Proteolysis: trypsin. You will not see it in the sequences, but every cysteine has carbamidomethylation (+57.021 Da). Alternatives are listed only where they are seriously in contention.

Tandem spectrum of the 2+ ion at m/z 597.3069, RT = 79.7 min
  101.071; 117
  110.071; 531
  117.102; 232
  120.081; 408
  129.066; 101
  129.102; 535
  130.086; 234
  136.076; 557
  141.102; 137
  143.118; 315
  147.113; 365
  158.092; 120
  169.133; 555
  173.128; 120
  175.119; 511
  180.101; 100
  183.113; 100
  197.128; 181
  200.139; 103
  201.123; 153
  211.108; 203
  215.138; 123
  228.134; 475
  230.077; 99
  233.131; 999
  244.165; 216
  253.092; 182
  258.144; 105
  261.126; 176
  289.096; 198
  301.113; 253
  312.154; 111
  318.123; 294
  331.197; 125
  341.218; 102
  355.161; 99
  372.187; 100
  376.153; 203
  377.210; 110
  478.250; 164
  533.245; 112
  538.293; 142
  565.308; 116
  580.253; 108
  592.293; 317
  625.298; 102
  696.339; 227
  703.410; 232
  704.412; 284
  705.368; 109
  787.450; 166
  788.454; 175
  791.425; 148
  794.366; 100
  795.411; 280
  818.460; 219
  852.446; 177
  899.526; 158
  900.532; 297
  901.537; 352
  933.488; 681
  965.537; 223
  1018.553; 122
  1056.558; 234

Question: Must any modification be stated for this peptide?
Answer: Affirmative: oxidation on M1.

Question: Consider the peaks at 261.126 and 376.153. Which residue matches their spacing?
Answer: It works out to 115.027, which fits aspartate (D) (residue mass 115.027).

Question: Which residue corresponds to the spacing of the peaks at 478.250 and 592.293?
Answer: Taking the difference yields 114.043, in agreement with asparagine (N), residue mass 114.043.

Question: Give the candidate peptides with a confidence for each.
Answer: M(+15.99)IDLINTTEK
Estimated confidence: firm, 99%
Other candidates: none found

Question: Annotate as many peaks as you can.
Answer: 129.102 is y1-H2O | 130.086 is y1-NH3 | 147.113 is y1 | 197.128 is b2-CH4SO | 233.131 is a2 | 258.144 is y2-H2O | 261.126 is b2 | 312.154 is b3-CH4SO | 341.218 is LIN internal | 376.153 is b3 | 478.250 is y4 | 565.308 is precursor-CH4SO²⁺ | 592.293 is y5 | 818.460 is y7 | 933.488 is y8

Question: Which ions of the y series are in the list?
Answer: y1, y4, y5, y7 and y8.